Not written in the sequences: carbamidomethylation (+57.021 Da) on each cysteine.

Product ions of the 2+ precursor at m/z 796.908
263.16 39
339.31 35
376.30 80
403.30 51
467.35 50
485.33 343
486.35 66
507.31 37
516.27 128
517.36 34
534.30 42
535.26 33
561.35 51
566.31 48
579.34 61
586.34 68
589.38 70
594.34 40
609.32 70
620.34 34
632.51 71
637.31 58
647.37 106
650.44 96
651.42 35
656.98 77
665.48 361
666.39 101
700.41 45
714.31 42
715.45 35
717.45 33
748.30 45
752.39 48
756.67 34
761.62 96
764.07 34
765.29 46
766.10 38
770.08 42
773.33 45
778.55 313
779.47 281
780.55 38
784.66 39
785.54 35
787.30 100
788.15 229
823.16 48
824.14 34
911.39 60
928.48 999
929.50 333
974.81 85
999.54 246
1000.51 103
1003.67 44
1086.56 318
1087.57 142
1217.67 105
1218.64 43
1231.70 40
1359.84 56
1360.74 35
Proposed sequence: VYLMSAPNQNLQSK - very strong
Modified residues: none; Monoisotopic mass: 1591.8028 Da; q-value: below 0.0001; Residues whose order the peaks leave open: V1-Y2, P7-N8, N10-L11, S13-K14
Ion assignments: 263.16 -> b2; 376.30 -> b3; 507.31 -> b4; 566.31 -> a5; 589.38 -> y5; 594.34 -> b5; 609.32 -> y11(2+); 637.31 -> a6; 647.37 -> b6-18; 665.48 -> b6; 666.39 -> b6+i; 700.41 -> y6-17; 717.45 -> y6; 788.15 -> prec-18(2+); 928.48 -> y8; 929.50 -> y8+i; 999.54 -> y9; 1000.51 -> y9+i; 1086.56 -> y10; 1087.57 -> y10+i; 1217.67 -> y11; 1218.64 -> y11+i; 1231.70 -> b11; 1359.84 -> b12; 1360.74 -> b12+i

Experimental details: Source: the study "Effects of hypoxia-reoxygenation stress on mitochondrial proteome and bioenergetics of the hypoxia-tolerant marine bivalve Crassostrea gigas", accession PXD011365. The analysed material came from Magallana gigas. Digestion enzyme: trypsin. Fragments were measured at unit resolution, so match them within 0.5 m/z.